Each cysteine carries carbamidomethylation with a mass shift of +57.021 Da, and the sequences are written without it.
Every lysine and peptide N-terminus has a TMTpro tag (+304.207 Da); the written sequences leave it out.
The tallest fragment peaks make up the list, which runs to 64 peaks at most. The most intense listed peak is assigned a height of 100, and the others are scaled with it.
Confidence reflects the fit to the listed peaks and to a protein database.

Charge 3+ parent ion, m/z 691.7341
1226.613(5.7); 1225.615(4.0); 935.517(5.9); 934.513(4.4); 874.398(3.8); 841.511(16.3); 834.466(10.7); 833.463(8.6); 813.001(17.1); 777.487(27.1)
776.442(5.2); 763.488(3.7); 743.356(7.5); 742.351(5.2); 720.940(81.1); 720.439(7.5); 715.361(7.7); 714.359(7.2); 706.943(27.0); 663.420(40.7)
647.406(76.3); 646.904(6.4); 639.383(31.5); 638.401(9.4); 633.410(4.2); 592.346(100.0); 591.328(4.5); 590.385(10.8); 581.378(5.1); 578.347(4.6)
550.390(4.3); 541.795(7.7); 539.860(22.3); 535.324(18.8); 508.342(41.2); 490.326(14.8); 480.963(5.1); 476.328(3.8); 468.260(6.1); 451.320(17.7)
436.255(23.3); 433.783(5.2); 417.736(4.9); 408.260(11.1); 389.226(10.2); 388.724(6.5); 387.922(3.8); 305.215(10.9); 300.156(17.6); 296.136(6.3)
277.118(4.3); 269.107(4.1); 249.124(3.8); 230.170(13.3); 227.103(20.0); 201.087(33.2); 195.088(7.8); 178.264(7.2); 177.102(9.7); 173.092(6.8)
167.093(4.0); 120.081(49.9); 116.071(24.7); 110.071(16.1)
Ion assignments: {"720.940": "b7++", "647.406": "b6++", "120.081": "immonium F", "777.487": "b8++", "116.071": "y1", "539.860": "b4++", "227.103": "y2-H2O", "813.001": "b9++", "841.511": "b10++", "490.326": "b3++", "305.215": "whole tag", "590.385": "b5++", "638.401": "b6-H2O++", "433.783": "b2++", "581.378": "b5-H2O++"}
Interpretation: KEIVTNFLAGFEP [99%]
Elemental formula: C85[13C]14H155N17[15N]4O26 | Calculated mass: 2072.1803 Da | Error: +0.1 ppm | Bonds covered: 10 of 12 | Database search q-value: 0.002 | Protein's organism: Mus musculus | Precursor neutral mass: 2072.180 Da | Specificity: one end was not made by the enzyme | Order not fixed by the main ion series: K1-E2, F11-E12

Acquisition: Biological source: Mus musculus. Sample details: material: heart. Enzyme used for proteolysis: trypsin. Acquisition details: instrument Orbitrap Fusion Lumos, fragmentation HCD.